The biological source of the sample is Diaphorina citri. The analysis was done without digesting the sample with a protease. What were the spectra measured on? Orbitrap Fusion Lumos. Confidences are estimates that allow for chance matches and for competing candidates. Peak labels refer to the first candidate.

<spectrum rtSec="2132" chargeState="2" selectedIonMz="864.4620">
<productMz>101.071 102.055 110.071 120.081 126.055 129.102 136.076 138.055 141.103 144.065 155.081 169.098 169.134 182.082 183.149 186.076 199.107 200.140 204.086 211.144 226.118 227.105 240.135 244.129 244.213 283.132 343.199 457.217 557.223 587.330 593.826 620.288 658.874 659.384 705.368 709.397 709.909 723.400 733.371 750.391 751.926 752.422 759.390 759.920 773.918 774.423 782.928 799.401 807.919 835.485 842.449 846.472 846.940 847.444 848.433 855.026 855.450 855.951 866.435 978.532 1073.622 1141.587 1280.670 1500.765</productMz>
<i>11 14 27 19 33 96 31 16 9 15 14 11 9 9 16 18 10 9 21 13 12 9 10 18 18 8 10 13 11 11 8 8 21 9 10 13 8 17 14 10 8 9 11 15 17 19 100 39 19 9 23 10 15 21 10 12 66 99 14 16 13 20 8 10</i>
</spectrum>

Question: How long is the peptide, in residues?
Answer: Peptide length = 14 residues.

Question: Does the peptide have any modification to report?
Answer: None to report.

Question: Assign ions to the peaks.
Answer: 182.082 y(1); 283.132 y(2); 978.532 y(8); 1141.587 y(9); 759.390 y(12)++; 807.919 y(13)++; 211.144 b(2); 587.330 b(5); 750.391 b(6); 1073.622 b(9); 658.874 b(11)++; 723.400 b(12)++; 773.918 b(13)++; 847.444 y(7)-H2O; 1280.670 y(10)-NH3; 1500.765 y(12)-NH3; 799.401 y(13)-NH3++; 733.371 b(6)-NH3; 183.149 a(2); 855.450 parent-H2O++; 855.951 parent-NH3++; 102.055 immonium E; 136.076 immonium Y; 774.423 b(13)++ 13C

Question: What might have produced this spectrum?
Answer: IPGYRYLPISRETY
Confidence in the match: 98%
Alternatives: none found

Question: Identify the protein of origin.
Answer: Uncharacterized protein LOC103524647 isoform X1 (LOC103524647, A0A1S3DUM4), residues 101 to 114.

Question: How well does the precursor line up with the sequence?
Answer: Against the calculated m/z of 864.4594, the error is +3.0 ppm.

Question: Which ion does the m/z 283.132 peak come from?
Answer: The peak at m/z 283.132 comes from y(2), that is, the last 2 residues (TY), charge 1+.

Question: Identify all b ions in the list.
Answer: b2, b5, b6, b9, b11, b12 and b13.